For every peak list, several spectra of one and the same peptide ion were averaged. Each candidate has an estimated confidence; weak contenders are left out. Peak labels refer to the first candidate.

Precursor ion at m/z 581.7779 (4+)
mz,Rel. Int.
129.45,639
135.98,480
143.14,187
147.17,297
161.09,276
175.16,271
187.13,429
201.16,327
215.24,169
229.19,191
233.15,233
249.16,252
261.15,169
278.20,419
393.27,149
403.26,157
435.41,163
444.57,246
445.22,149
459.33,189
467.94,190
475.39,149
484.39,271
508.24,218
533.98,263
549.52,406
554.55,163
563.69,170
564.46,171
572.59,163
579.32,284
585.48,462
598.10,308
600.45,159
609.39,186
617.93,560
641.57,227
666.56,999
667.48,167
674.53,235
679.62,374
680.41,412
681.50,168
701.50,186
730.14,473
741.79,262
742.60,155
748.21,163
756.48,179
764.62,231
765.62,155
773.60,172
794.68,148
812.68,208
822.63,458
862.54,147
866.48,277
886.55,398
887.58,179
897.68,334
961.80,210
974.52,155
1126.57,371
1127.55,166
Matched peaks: [(147.17, "y(1)+"), (278.20, "y(2)+"), (393.27, "y(3)+"), (508.24, "y(4)+"), (579.32, "y(5)+"), (680.41, "y(6)+"), (866.48, "y(8)+"), (1126.57, "y(10)+"), (563.69, "y(10)++"), (812.68, "y(14)++"), (897.68, "y(16)++"), (961.80, "y(17)++"), (641.57, "y(17)+++"), (403.26, "b(4)+"), (701.50, "b(7)+"), (974.52, "b(9)+"), (730.14, "b(13)++"), (773.60, "b(14)++"), (261.15, "y(2)-NH3+"), (764.62, "b(14)-H2O++"), (161.09, "a(2)+"), (135.98, "imm. Y"), (681.50, "y(6)+ iso1"), (1127.55, "y(10)+ iso1")]
Assignment: TSDVKAVC[Carbamidomethyl]LSHPYSVTADDMK 99%
Chemical formula: C98H158N26O35S2 | Intensity explained: 36% | Cleavages seen: 13 of 20 | Source protein: Endo-1,3;1,4-beta-D-glucanase (Q9ZT66) | Position in protein: 164-184 | Stretches of unproven order: T1-V4, A6-V7, C8-L9, S10-H11, P12-Y13

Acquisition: The sample was sourced from Zea mays. Fragmentation method: HCD. Low-resolution MS/MS; allow 0.5 m/z on fragment masses.